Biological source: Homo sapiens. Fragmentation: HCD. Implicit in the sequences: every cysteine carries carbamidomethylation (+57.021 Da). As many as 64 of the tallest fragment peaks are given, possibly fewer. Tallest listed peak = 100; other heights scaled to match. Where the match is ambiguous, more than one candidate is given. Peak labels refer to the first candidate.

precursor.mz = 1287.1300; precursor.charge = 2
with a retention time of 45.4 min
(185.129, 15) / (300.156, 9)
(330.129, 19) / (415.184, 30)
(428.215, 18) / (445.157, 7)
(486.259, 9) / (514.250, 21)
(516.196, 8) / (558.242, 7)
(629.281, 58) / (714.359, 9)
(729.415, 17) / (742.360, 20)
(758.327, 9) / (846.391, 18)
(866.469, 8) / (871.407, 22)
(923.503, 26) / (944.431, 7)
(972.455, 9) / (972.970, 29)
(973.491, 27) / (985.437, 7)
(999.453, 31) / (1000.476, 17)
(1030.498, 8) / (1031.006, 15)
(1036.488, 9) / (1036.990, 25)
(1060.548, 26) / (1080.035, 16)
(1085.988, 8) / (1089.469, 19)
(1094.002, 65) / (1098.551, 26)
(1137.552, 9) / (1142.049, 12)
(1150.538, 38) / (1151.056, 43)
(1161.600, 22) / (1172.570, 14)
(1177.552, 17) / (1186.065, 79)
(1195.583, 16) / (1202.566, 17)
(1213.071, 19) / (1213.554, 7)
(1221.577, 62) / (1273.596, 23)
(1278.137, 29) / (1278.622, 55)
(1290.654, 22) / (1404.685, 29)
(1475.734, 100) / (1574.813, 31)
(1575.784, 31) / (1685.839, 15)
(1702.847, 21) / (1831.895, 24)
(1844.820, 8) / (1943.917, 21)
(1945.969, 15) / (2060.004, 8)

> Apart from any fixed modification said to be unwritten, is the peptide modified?
No reportable modification.

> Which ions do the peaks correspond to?
b2 185.129 | b3 300.156 | int(DDV) 330.129 | b4 415.184 | int(EQVA) 428.215 | int(DDVD) 445.157 | a5 486.259 | b5 514.250 | b6 629.281 | y8 729.415 | b7 742.360 | y9 866.469 | b8 871.407 | y10 923.503 | b18++ 972.455 | b9 999.453 | y20++ 1030.498 | y20++ isotope 1031.006 | b20++ 1036.488 | y11 1060.548 | y21++ 1080.035 | b21++ 1094.002 | b10 1098.551 | y22++ 1137.552 | b22-NH3++ 1142.049 | b22++ 1150.538 | y12 1161.600 | b23-NH3++ 1177.552 | b23++ 1186.065 | b24-NH3++ 1213.071 | b24++ 1221.577 | prec-H2O++ 1278.137 | prec-NH3++ 1278.622 | y13 1290.654 | y14 1404.685 | y15 1475.734 | y16 1574.813 | y17-NH3 1685.839 | y17 1702.847 | y18 1831.895 | b17 1844.820 | b18 1943.917 | y20 2060.004

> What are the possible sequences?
{"LADDVDLEQVANETHGHVGADLAAL": "99%"}

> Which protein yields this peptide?
Transitional endoplasmic reticulum ATPase (VCP, P55072), residues 390 to 414.

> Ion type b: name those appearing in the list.
b2, b3, b4, b5, b6, b7, b8, b9, b10, b17, b18, b20, b21, b22, b23 and b24.

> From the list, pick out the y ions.
y8, y9, y10, y11, y12, y13, y14, y15, y16, y17, y18, y20, y21 and y22.

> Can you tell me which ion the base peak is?
The annotation at m/z 1475.734 is y15, which stands for the last 15 residues (ANETHGHVGADLAAL), charge 1+.